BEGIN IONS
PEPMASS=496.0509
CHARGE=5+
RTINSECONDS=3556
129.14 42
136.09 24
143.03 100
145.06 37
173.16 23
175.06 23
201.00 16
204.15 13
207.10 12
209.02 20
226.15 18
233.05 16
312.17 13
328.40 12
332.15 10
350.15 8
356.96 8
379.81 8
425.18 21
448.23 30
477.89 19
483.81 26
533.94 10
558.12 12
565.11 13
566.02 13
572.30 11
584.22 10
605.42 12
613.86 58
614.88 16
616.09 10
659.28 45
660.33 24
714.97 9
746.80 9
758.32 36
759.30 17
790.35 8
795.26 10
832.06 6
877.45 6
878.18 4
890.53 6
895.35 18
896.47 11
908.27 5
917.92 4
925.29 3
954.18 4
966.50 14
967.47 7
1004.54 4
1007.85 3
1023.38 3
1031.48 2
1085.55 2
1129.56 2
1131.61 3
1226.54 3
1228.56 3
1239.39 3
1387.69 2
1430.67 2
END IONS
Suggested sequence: GLTALDKDSFSDPYAHVSFLHR
Confidence: very strong, 99%
Molecular formula: C112H166N30O34
Error: -0.1 ppm
Share of listed intensity explained: 56%
Cleavages seen: 13 of 21
Residues whose order the peaks leave open: G1-K7, S9-F10, S11-D12
Assigned peaks:
  175.06 y1
  312.17 y2
  425.18 y3
  572.30 y4
  659.28 y5
  758.32 y6
  379.81 y6^2
  895.35 y7
  966.50 y8
  483.81 y8^2
  1129.56 y9
  1226.54 y10
  613.86 y10^2
  714.97 y12^2
  832.06 y14^2
  350.15 b7^2
  877.45 y7-H2O
  1031.48 b10-NH3
  746.80 b14-H2O^2
  143.03 a2
  448.23 y7^2 or y11^3
  136.09 immonium Y
  660.33 y5+i
  759.30 y6+i
  896.47 y7+i
  967.47 y8+i

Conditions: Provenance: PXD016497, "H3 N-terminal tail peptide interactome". Source organism: Xenopus laevis. Cleavage enzyme: trypsin. The instrument was Orbitrap Fusion, and the fragmentation method was HCD. Fragment masses are of low resolution, good to about 0.5 m/z.